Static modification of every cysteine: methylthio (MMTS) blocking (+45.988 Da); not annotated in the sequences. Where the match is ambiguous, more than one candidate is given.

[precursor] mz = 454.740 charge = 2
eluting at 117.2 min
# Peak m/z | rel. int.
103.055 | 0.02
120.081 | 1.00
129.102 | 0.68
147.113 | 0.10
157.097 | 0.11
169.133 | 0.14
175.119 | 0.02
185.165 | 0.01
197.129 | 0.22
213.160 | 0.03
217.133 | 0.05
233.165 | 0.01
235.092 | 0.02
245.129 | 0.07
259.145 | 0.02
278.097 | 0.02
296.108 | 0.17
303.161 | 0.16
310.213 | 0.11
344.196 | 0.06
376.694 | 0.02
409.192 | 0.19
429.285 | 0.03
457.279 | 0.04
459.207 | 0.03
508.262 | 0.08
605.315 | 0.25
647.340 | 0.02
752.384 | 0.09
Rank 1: GVFPVLCK 0.99
Mods: only the fixed ones
Theoretical neutral mass: 907.4660 Da
Cleavages seen: 6 of 7
Observed mass: 907.465 Da
Fragment matches: 120.081 [imm F]; 129.102 [a2]; 147.113 [y1]; 157.097 [b2]; 169.133 [internal PV-CO]; 185.165 [internal VL-CO]; 197.129 [internal PV]; 213.160 [internal VL]; 217.133 [internal FP-CO]; 245.129 [internal FP]; 278.097 [y2-H2O]; 296.108 [y2]; 303.161 [y5 2+]; 310.213 [internal PVL]; 344.196 [internal VFP]; 376.694 [y6 2+]; 409.192 [y3]; 457.279 [internal FPVL]; 459.207 [internal PVLC]; 508.262 [y4]; 605.315 [y5]; 752.384 [y6]

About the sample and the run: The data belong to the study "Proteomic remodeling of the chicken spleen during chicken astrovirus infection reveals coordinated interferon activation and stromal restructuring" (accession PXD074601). This one is from Gallus gallus. Spleen homogenized in SDS buffer, FASP digestion with trypsin/LysC after TCEP reduction and MMTS alkylation; nanoAcquity UPLC RP-18 160 min gradient, Q Exactive, data-dependent top-12 MS/MS, label-free quantification. Digest: trypsin. Instrument = Q Exactive.